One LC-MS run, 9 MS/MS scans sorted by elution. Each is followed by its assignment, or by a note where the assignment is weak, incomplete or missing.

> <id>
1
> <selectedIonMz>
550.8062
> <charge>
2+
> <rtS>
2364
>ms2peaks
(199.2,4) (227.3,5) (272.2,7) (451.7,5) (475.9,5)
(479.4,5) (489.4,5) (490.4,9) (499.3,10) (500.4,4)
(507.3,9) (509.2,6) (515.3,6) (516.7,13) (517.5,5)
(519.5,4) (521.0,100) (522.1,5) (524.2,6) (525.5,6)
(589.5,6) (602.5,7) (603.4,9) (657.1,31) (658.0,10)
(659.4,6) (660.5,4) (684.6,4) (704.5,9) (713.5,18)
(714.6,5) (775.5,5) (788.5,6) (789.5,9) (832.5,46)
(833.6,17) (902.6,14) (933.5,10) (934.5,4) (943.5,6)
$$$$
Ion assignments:
| m/z | ion |
|---|---|
| 489.4 | y4 |
| 499.3 | b4 |
| 500.4 | b4 13C |
| 602.5 | y5 |
| 788.5 | y6 |
Peptide: AQLE(+57.02)LSQVR
Estimated probability: 30%
Close rivals: (+57.02)-AQLELSQVR, probability 10%
Precursor neutral mass: 1099.598 Da

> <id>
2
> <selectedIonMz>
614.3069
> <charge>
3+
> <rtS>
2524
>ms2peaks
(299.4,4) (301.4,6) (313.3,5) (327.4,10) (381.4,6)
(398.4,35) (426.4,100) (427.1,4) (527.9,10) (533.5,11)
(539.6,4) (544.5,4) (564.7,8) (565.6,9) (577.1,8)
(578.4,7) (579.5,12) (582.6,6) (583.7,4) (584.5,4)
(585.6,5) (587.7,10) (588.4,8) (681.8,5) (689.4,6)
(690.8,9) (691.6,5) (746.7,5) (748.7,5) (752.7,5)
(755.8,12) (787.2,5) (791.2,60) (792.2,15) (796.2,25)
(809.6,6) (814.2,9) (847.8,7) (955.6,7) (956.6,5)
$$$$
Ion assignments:
| m/z | ion |
|---|---|
| 327.4 | y3-H2O |
| 527.9 | y13+++ |
| 533.5 | y8++ |
| 565.6 | y14+++ |
| 690.8 | y11++ |
| 755.8 | y12++ |
| 791.2 | y13++ |
| 809.6 | y6 |
Peptide: FLAEEADKKYD(+57.02)EVAR
Estimated probability: 35%
Close rivals: FLAEEADKKYDE(+57.02)VAR, probability 30%
Precursor neutral mass: 1839.899 Da

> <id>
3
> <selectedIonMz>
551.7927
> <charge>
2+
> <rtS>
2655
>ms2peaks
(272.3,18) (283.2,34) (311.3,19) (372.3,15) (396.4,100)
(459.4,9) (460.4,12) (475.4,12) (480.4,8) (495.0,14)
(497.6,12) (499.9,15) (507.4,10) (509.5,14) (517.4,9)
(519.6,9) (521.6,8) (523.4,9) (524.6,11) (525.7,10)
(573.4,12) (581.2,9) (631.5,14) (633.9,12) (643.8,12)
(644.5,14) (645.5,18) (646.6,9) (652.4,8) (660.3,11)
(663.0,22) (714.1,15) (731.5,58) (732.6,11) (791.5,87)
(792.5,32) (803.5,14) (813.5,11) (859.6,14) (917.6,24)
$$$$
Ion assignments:
| m/z | ion |
|---|---|
| 372.3 | b3 |
| 459.4 | b4 or y8++ |
| 460.4 | y4 |
| 495.0 | y9++ |
| 573.4 | y5 |
| 644.5 | y6 |
| 731.5 | y7 |
| 732.6 | y7 13C |
| 917.6 | y8 |
Peptide: NAE(+57.02)SAIEALK
Estimated probability: 80%
Close rivals: (+57.02)-NAESAIEALK, probability 10%
Organism: Drosophila melanogaster
Precursor neutral mass: 1101.571 Da

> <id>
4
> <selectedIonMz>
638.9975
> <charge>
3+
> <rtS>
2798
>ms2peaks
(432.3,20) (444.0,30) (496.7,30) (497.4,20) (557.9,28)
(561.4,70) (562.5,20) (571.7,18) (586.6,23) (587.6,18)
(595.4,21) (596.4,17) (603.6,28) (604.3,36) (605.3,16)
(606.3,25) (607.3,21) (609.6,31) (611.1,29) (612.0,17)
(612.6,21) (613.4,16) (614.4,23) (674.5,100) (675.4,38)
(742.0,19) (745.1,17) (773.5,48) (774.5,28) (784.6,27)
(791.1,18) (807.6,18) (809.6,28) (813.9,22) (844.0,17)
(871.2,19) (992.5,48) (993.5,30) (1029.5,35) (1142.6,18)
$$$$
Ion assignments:
| m/z | ion |
|---|---|
| 432.3 | y3 |
| 444.0 | y7++ |
| 561.4 | y4 |
| 562.5 | y4 13C |
| 571.7 | b9++ |
| 595.4 | b5-H2O |
| 674.5 | y5 |
| 675.4 | y5 13C |
| 773.5 | y6 |
| 774.5 | y6 13C |
| 844.0 | y13++ |
| 871.2 | b14++ |
| 1029.5 | b8 |
| 1142.6 | b9 |
Peptide: EVDRLED(+57.02)DLVLEKER
Estimated probability: 30%
Close rivals: EVDRLEDD(+57.02)LVLEKER, probability 30%; EVDRLE(+57.02)DDLVLEKER, probability 10%
Precursor neutral mass: 1913.971 Da

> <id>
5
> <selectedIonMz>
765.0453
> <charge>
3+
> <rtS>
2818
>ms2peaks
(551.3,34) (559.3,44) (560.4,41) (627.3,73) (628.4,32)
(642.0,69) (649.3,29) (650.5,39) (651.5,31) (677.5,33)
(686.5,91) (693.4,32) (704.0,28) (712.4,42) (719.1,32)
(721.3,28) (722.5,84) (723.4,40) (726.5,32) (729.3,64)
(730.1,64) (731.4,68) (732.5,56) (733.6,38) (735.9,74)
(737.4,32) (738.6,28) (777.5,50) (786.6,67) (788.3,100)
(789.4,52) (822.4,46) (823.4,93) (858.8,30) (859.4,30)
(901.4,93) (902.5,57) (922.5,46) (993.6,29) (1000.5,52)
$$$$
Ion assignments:
| m/z | ion |
|---|---|
| 559.3 | y5 |
| 686.5 | b12++ |
| 721.3 | a6 |
| 722.5 | y6 |
| 735.9 | b13++ |
| 786.6 | b14++ |
| 823.4 | y7 |
| 858.8 | b15-H2O++ |
| 922.5 | y8 |
| 993.6 | y9 |
Peptide: (+57.02)-TYSSRPVTTSYAVTYPSVEK
Estimated probability: 25%
Precursor neutral mass: 2292.114 Da

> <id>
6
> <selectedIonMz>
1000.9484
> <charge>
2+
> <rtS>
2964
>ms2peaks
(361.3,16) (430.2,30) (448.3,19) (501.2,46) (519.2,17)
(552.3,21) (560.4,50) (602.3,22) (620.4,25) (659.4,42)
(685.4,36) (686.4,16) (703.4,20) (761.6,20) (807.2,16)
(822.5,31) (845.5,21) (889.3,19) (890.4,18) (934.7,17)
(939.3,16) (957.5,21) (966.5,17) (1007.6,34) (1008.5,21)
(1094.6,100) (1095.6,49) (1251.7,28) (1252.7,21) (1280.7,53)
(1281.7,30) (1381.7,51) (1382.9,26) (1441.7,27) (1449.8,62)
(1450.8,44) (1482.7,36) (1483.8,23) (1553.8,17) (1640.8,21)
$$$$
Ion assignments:
| m/z | ion |
|---|---|
| 361.3 | a3 |
| 552.3 | b4 |
| 807.2 | y14++ |
| 939.3 | y8 |
| 1251.7 | y11 |
| 1252.7 | y11 13C |
| 1449.8 | y13 |
| 1450.8 | y13 13C |
Peptide: C(+57.02)NNYPTPNTSYTVSNLR
Estimated probability: 50%
Precursor neutral mass: 1999.882 Da

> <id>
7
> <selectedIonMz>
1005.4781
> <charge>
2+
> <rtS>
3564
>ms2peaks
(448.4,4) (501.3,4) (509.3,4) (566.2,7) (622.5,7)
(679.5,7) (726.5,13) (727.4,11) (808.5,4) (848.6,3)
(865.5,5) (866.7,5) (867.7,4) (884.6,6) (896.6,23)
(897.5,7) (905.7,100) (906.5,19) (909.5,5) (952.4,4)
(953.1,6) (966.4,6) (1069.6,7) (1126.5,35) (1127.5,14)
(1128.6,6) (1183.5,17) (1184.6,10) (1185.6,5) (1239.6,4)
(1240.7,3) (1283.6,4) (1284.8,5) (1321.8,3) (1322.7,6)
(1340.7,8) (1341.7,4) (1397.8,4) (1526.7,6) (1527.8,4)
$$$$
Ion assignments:
| m/z | ion |
|---|---|
| 509.3 | y4 |
| 622.5 | y5 |
| 808.5 | y7 |
| 884.6 | b8 |
| 896.6 | y16-H2O++ |
| 905.7 | y16++ |
| 909.5 | y8 |
| 953.1 | y17-H2O++ |
| 1069.6 | y9 |
| 1126.5 | y10 |
| 1127.5 | y10 13C |
| 1239.6 | y11 |
| 1240.7 | y11 13C |
| 1322.7 | y12-H2O |
| 1340.7 | y12 |
| 1341.7 | y12 13C |
| 1526.7 | y13 |
| 1527.8 | y13 13C |
Peptide: SLPSVE(+57.02)TLGC(+57.02)TSVIC(+57.02)SDK
Estimated probability: 75%
Precursor neutral mass: 2008.942 Da

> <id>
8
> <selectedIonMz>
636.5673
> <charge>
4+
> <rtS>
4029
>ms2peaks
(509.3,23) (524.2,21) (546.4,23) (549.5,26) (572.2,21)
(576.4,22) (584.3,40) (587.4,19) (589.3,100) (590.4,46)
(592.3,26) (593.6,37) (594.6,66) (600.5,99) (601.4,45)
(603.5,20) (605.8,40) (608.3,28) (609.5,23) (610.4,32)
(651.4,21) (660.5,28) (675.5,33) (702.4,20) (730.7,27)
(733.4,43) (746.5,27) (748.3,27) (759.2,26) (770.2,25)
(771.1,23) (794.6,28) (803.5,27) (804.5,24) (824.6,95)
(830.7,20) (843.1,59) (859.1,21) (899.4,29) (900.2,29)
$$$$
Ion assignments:
| m/z | ion |
|---|---|
| 546.4 | y5 |
| 675.5 | y6 |
| 730.7 | y13++ |
| 746.5 | y7 |
| 830.7 | y15++ |
| 843.1 | b14++ |
| 899.4 | b15++ |
Peptide: (+57.02)-KAQQELEEAEERADLAEQAISK
Estimated probability: 15%
Close rivals: KAQQELEEAEE(+57.02)RADLAEQAISK, probability 5%; KAQQELEEAE(+57.02)ERADLAEQAISK, probability 5%
Precursor neutral mass: 2542.240 Da

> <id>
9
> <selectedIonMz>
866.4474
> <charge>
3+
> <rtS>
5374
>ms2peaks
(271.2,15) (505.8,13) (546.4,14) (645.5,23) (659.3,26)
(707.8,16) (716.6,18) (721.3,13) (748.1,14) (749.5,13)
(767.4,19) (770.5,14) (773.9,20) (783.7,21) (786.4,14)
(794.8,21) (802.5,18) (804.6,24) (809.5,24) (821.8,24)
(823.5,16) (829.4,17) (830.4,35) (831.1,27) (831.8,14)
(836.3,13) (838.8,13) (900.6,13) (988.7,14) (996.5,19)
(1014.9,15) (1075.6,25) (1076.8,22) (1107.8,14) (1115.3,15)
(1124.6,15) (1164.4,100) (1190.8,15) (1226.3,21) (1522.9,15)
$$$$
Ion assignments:
| m/z | ion |
|---|---|
| 271.2 | b2 |
| 546.4 | y5 |
| 645.5 | y6 |
| 770.5 | b7 |
| 988.7 | y9 |
| 996.5 | b9 |
| 1075.6 | y10 |
| 1107.8 | y22++ |
| 1124.6 | b11 |
| 1164.4 | y23++ |
| 1190.8 | b23++ |
| 1226.3 | b24++ |
| 1522.9 | b15 |
Peptide: (+57.02)-NVLEADALLGAIDGISQSQVQEAAK
Estimated probability: 30%
Precursor neutral mass: 2596.320 Da

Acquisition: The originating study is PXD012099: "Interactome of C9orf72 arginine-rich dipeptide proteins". Species sampled: Drosophila melanogaster. Sample conditions: material: brain (adult neurons); genotype: elavGS-driven polyPR (90-100 repeats) with GSTAP tag; treatment: bait: polyPR; extract: tandem affinity purification (GSTAP). Cleavage enzyme: trypsin. Fragmentation was carried out by CID, with LTQ Orbitrap Velos as the instrument. Fragment tolerance: 0.5 m/z.